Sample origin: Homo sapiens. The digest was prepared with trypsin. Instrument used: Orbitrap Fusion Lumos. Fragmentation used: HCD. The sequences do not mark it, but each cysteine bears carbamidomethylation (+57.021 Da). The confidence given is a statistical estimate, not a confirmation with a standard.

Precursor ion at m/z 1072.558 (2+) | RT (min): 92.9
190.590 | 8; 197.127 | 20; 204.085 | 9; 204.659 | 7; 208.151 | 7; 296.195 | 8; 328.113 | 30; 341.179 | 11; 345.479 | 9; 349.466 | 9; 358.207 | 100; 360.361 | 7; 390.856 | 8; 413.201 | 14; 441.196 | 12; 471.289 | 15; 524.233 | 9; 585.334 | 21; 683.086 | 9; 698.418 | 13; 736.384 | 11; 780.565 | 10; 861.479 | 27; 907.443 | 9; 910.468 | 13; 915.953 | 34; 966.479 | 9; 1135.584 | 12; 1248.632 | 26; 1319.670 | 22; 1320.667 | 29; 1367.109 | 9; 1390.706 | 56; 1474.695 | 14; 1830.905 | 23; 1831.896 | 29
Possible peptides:
* LTVPDDIAANCIYLNIPNK | firm, 99%
Mods: only the fixed ones
Theoretical neutral mass: 2143.0983 Da
Explained intensity: 77%
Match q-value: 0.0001
Taxon: Homo sapiens
Residues the ladder does not order: L1-V3, P4-I7, N10-I12, P17-K19
Fragment ions: y(3) (358.21), y(12) (1390.71), y(16) 2+ (915.95), int(PDD) (328.11), y(11) isotope (1320.67), y(16) isotope (1831.90), y(7) (861.48), y(10) (1248.63), y(16) (1830.91), y(11) (1319.67), y(5) (585.33), b(2)-H2O (197.13), y(4) (471.29), int(TVPD) (413.20), y(6) (698.42), int(PDDI) (441.20), y(3)-NH3 (341.18), b(7)-H2O (736.38), y(16)-NH3 2+ (907.44), b(3)-H2O (296.20)